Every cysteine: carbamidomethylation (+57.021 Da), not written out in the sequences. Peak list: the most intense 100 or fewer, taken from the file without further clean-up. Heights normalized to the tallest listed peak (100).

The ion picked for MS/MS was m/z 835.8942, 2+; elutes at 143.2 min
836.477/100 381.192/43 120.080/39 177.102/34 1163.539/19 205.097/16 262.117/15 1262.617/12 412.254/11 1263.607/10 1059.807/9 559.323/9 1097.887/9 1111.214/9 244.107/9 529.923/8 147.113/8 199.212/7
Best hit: GFGFVSYETHEAAQK (high)
Mods: none | Formula: C76H107N19O24 | Error: +0.1 ppm | Intensity explained: 42% | Cleavages seen: 5 of 14 | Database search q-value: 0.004 | Source protein: Polyadenylate-binding protein (TRIADDRAFT_27786, B3S125) | Neutral mass: 1669.774 Da | Stretches of unproven order: G1-F2, S6-Q14
Fragment matches: {"147.113": "y1", "1163.539": "y10", "1262.617": "y11", "205.097": "b2", "262.117": "b3", "244.107": "b3-H2O", "177.102": "a2", "120.080": "immonium F"}

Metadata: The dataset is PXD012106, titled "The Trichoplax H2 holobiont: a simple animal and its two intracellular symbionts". Species sampled: Trichoplax sp. H2. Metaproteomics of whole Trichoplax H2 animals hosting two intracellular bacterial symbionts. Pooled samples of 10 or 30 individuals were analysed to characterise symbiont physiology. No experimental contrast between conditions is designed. The sample: material: whole animals. Digest: trypsin. For these measurements the instrument was Q Exactive and fragmentation was done by HCD.